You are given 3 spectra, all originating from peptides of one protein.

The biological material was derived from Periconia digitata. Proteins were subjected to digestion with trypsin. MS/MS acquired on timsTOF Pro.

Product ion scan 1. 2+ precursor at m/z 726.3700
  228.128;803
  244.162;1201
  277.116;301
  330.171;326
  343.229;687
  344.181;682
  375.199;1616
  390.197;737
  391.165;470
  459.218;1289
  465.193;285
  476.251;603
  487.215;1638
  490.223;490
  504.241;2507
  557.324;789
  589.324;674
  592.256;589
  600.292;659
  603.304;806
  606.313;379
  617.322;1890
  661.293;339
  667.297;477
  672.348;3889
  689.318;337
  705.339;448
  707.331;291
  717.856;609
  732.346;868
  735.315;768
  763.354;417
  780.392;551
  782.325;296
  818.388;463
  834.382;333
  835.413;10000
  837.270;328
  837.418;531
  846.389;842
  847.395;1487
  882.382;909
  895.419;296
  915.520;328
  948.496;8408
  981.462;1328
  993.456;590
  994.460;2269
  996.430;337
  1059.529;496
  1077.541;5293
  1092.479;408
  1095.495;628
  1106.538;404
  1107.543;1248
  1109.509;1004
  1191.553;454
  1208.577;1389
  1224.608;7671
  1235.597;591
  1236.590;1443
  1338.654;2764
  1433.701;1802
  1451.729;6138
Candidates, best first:
1. INFELYDDVVPK (99%)
Fragment assignments:
  228.128;803 = b2
  244.162;1201 = y2
  277.116;301 = internal-FE
  330.171;326 = n/a
  343.229;687 = y3
  344.181;682 = n/a
  375.199;1616 = b3
  390.197;737 = internal-FEL
  391.165;470 = n/a
  459.218;1289 = n/a
  465.193;285 = n/a
  476.251;603 = n/a
  487.215;1638 = b4-NH3
  490.223;490 = n/a
  504.241;2507 = b4
  557.324;789 = y5
  589.324;674 = n/a
  592.256;589 = n/a
  600.292;659 = b5-NH3
  603.304;806 = n/a
  606.313;379 = n/a
  617.322;1890 = b5
  661.293;339 = n/a
  667.297;477 = n/a
  672.348;3889 = y6
  689.318;337 = n/a
  705.339;448 = n/a
  707.331;291 = n/a
  717.856;609 = parent-NH3++
  732.346;868 = n/a
  735.315;768 = n/a
  763.354;417 = b6-NH3
  780.392;551 = b6
  782.325;296 = n/a
  818.388;463 = y7-NH3
  834.382;333 = n/a
  835.413;10000 = y7
  837.270;328 = n/a
  837.418;531 = n/a
  846.389;842 = n/a
  847.395;1487 = n/a
  882.382;909 = n/a
  895.419;296 = b7
  915.520;328 = n/a
  948.496;8408 = y8
  981.462;1328 = n/a
  993.456;590 = n/a
  994.460;2269 = n/a
  996.430;337 = n/a
  1059.529;496 = y9-H2O
  1077.541;5293 = y9
  1092.479;408 = b9-NH3
  1095.495;628 = n/a
  1106.538;404 = n/a
  1107.543;1248 = n/a
  1109.509;1004 = b9
  1191.553;454 = b10-NH3
  1208.577;1389 = b10
  1224.608;7671 = y10
  1235.597;591 = n/a
  1236.590;1443 = n/a
  1338.654;2764 = y11
  1433.701;1802 = n/a
  1451.729;6138 = parent
Probable second peptide in the scan: TLELFNEIAEDR (2+), giving b3 344.18, y4 490.22, y5 603.30, y6 732.35, y7 846.39, y8 993.46, y9 1106.54

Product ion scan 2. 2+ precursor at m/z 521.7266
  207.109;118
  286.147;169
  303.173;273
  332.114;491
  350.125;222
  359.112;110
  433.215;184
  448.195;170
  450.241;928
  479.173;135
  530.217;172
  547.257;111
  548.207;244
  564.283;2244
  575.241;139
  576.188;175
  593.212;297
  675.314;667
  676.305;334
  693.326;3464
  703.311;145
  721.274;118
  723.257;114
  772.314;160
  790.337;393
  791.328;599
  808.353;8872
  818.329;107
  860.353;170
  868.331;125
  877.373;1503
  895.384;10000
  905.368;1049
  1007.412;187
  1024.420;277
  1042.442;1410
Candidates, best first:
1. FSDENFQR (99%)
Fragment assignments:
  207.109;118 = a2
  286.147;169 = y2-NH3
  303.173;273 = y2
  332.114;491 = n/a
  350.125;222 = n/a
  359.112;110 = n/a
  433.215;184 = y3-NH3
  448.195;170 = y7++
  450.241;928 = y3
  479.173;135 = b4
  530.217;172 = n/a
  547.257;111 = y4-NH3
  548.207;244 = n/a
  564.283;2244 = y4
  575.241;139 = n/a
  576.188;175 = b5-NH3
  593.212;297 = b5
  675.314;667 = y5-H2O
  676.305;334 = y5-NH3
  693.326;3464 = y5
  703.311;145 = n/a
  721.274;118 = n/a
  723.257;114 = b6-NH3
  772.314;160 = n/a
  790.337;393 = y6-H2O
  791.328;599 = y6-NH3
  808.353;8872 = y6
  818.329;107 = n/a
  860.353;170 = n/a
  868.331;125 = b7
  877.373;1503 = y7-H2O
  895.384;10000 = y7
  905.368;1049 = n/a
  1007.412;187 = n/a
  1024.420;277 = n/a
  1042.442;1410 = parent

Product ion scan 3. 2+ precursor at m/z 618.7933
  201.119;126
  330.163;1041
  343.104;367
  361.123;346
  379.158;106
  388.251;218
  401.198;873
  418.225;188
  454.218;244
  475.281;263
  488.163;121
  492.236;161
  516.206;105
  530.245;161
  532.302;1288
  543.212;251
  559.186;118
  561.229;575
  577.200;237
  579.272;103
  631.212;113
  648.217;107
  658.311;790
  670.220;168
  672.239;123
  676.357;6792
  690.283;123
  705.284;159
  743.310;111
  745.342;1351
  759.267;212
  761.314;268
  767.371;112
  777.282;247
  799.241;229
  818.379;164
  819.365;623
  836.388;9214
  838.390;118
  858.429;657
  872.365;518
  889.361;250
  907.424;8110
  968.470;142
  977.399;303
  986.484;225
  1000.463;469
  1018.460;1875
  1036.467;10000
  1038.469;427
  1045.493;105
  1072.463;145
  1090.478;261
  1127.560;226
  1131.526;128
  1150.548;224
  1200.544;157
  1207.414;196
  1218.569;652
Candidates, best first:
1. SIEAC[Carbamidomethyl]GSGSGAIK (99%)
Fragment assignments:
  201.119;126 = b2
  330.163;1041 = b3
  343.104;367 = n/a
  361.123;346 = n/a
  379.158;106 = n/a
  388.251;218 = y4
  401.198;873 = b4
  418.225;188 = n/a
  454.218;244 = y10++
  475.281;263 = y5
  488.163;121 = n/a
  492.236;161 = n/a
  516.206;105 = n/a
  530.245;161 = n/a
  532.302;1288 = y6
  543.212;251 = b5-H2O
  559.186;118 = n/a
  561.229;575 = b5
  577.200;237 = n/a
  579.272;103 = n/a
  631.212;113 = n/a
  648.217;107 = n/a
  658.311;790 = n/a
  670.220;168 = n/a
  672.239;123 = n/a
  676.357;6792 = y8
  690.283;123 = n/a
  705.284;159 = b7
  743.310;111 = n/a
  745.342;1351 = n/a
  759.267;212 = n/a
  761.314;268 = n/a
  767.371;112 = n/a
  777.282;247 = n/a
  799.241;229 = n/a
  818.379;164 = y9-H2O
  819.365;623 = y9-NH3
  836.388;9214 = y9
  838.390;118 = n/a
  858.429;657 = n/a
  872.365;518 = n/a
  889.361;250 = n/a
  907.424;8110 = y10
  968.470;142 = n/a
  977.399;303 = b11
  986.484;225 = n/a
  1000.463;469 = n/a
  1018.460;1875 = y11-H2O
  1036.467;10000 = y11
  1038.469;427 = n/a
  1045.493;105 = n/a
  1072.463;145 = b12-H2O
  1090.478;261 = b12
  1127.560;226 = n/a
  1131.526;128 = y12-H2O
  1150.548;224 = n/a
  1200.544;157 = n/a
  1207.414;196 = n/a
  1218.569;652 = n/a

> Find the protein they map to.
Peptidyl-prolyl cis-trans isomerase (PDIGIT_LOCUS7864, A0A9W4UH55).

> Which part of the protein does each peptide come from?
INFELYDDVVPK (74-85), FSDENFQR (137-144), SIEACGSGSGAIK (197-209).

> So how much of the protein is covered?
Sequence coverage is 15% (33 of 222 residues).